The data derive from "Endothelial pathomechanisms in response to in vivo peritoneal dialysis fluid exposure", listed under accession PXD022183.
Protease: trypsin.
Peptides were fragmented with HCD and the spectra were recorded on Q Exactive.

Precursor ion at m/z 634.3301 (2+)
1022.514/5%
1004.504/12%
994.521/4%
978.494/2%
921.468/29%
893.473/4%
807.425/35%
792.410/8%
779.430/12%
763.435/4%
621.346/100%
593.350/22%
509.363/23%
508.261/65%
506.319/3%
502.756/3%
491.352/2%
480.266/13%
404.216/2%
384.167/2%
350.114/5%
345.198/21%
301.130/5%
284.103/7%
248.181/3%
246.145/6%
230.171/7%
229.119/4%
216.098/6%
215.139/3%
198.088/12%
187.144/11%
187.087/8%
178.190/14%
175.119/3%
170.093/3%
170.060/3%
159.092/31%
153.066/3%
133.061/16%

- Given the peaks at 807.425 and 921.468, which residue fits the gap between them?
  Delta = 114.043; match: asparagine (N) (residue mass 114.043).

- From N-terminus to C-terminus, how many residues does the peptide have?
  Number of residues: 8.

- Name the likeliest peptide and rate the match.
  [TMT6plex]-DYIWNTLN, almost certain, 99%

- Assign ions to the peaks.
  [(621.346, "b3"), (508.261, "b2"), (807.425, "b4"), (159.092, "immonium W"), (921.468, "b5"), (593.350, "a3"), (345.198, "b1"), (133.061, "y1"), (480.266, "a2"), (779.430, "a4"), (1004.504, "b6-H2O"), (198.088, "int NT-H2O"), (187.144, "int TL-CO"), (230.171, "intact tag"), (246.145, "y2"), (216.098, "int NT"), (301.130, "int WN"), (1022.514, "b6"), (229.119, "y2-NH3"), (893.473, "a5"), (994.521, "a6"), (215.139, "int TL")]

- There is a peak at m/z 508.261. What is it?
  The peak at m/z 508.261 comes from b2, that is, the first 2 residues (DY), charge 1+.

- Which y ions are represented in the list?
  y1 and y2.